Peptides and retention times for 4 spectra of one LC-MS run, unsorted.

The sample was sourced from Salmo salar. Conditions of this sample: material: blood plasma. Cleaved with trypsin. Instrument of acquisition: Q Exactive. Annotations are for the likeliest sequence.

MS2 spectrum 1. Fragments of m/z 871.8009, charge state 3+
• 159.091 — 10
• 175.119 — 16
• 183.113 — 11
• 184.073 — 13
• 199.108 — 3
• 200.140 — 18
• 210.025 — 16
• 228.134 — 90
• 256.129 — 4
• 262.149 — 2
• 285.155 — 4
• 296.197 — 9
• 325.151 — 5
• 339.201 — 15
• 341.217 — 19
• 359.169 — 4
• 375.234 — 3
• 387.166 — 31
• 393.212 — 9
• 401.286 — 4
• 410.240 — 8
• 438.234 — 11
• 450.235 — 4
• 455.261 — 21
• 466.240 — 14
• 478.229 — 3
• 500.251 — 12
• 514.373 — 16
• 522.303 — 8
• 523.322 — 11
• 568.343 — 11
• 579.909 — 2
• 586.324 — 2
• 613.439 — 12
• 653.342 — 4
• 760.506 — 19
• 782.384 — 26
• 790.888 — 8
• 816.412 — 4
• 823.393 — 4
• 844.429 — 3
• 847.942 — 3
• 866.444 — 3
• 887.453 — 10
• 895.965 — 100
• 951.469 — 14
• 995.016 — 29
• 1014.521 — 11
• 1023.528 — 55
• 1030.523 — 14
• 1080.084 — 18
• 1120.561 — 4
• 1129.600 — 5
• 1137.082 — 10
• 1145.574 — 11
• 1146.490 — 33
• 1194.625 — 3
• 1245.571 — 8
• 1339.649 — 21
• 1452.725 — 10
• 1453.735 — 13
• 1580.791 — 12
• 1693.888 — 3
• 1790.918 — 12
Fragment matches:
175.119 → y1
199.108 → internal PT
200.140 → a2
228.134 → b2
256.129 → internal GPT
262.149 → y2
285.155 → internal NLG
339.201 → internal PIQ
341.217 → b3
375.234 → y3
438.234 → b4-NH3
455.261 → b4
522.303 → y4
568.343 → b5
653.342 → y5
782.384 → y12-NH3²⁺
790.888 → y12²⁺
816.412 → y6
887.453 → y14-NH3²⁺
895.965 → y14²⁺
995.016 → y16²⁺
1014.521 → y17-H2O²⁺
1023.528 → y17²⁺
1030.523 → y8
1080.084 → y18²⁺
1137.082 → y19²⁺
1145.574 → y9
1339.649 → y10
1452.725 → y11
1453.735 → y11 13C
1580.791 → y12
1693.888 → y13
1790.918 → y14
Rank 1: INLNLGPTPIQIH[Carbamidomethyl]DLTYMFLSR
Probability correct: 90%
RT (min): 136.2

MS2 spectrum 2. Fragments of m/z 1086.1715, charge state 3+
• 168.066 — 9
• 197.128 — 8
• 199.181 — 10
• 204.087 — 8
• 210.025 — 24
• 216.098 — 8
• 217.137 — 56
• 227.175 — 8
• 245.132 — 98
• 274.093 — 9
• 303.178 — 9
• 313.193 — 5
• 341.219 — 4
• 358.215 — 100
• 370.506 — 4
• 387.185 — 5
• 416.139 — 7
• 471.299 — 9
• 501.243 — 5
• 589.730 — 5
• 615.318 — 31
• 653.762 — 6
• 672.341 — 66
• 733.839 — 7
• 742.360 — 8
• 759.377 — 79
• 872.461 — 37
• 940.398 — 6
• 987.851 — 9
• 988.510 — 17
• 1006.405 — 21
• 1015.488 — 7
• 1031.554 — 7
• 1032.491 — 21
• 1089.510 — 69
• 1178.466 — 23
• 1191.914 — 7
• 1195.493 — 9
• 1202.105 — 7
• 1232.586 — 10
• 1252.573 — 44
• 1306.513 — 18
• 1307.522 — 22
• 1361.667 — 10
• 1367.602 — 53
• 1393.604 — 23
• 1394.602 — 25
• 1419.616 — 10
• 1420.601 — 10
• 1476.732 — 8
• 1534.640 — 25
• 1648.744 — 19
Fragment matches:
199.181 → internal LL-CO
216.098 → internal NT
217.137 → a2
227.175 → internal LL
245.132 → b2
303.178 → y3
358.215 → b3
416.139 → internal N[Deamidated]GDQ
471.299 → b4
501.243 → y5-NH3
615.318 → y6
672.341 → y7
759.377 → y8
872.461 → y9
1032.491 → y10
1089.510 → y11
1252.573 → y12
1361.667 → b11
1367.602 → y13
1393.604 → y25²⁺
1648.744 → b14
Rank 1: MLLIPDRETYEN[Deamidated]GDQIDYGC[Carbamidomethyl]LSGPNTGAR
Probability correct: 90%
RT (min): 97.1

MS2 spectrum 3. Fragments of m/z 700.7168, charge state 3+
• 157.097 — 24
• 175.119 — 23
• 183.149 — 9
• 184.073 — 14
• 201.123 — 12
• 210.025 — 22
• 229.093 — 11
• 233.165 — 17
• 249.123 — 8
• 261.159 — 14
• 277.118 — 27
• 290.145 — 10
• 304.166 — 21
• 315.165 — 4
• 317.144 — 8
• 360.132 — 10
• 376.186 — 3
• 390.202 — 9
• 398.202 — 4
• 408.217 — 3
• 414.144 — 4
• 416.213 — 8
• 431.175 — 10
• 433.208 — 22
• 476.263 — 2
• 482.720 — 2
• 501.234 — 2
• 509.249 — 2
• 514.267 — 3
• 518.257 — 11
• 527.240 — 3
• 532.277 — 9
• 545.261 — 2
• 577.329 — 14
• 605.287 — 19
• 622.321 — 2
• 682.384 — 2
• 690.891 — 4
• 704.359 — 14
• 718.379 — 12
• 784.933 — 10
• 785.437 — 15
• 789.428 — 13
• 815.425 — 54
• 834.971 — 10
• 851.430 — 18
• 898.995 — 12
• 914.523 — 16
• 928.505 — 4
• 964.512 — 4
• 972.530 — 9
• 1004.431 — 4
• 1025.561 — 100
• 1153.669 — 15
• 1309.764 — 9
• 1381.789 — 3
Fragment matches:
157.097 → b1
175.119 → y1
201.123 → internal VT
249.123 → internal FE-CO
277.118 → internal FE
290.145 → y2
304.166 → b2
315.165 → internal SAGV
317.144 → internal TSAG
376.186 → internal FEV
408.217 → y7²⁺
433.208 → b3
501.234 → y4-NH3
514.267 → b4-H2O
518.257 → y4
532.277 → b4
577.329 → y10²⁺
682.384 → y13-NH3²⁺
690.891 → y13²⁺
718.379 → y6
784.933 → y15²⁺
785.437 → y15²⁺ 13C
815.425 → y7
898.995 → y17²⁺
928.505 → y8
972.530 → y18²⁺
1025.561 → y9
1153.669 → y10
1309.764 → y12
Rank 1: [Carbamyl]-LFEVTSAGVKPIPSLVEDR
Probability correct: 85%
Other possibilities: anything else - 15%
RT (min): 122.0

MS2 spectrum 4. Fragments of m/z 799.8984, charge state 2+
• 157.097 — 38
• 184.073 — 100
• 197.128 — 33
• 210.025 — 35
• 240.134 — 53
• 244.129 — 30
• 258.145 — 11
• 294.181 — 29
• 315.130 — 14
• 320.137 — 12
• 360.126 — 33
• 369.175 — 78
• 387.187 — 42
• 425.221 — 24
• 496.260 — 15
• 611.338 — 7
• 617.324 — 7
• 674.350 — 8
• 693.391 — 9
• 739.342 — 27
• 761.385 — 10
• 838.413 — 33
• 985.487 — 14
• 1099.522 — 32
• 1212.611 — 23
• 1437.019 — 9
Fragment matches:
157.097 → b1
240.134 → b2-H2O
258.145 → b2
294.181 → y2
315.130 → internal NEA
369.175 → b3-H2O
387.187 → b3
425.221 → y3
496.260 → y4
739.342 → y6
761.385 → b6
838.413 → y7
985.487 → y8
1099.522 → y9
1212.611 → y10
Rank 1: [Carbamyl]-ITEINFVNEAMFK
Probability correct: 90%
RT (min): 141.7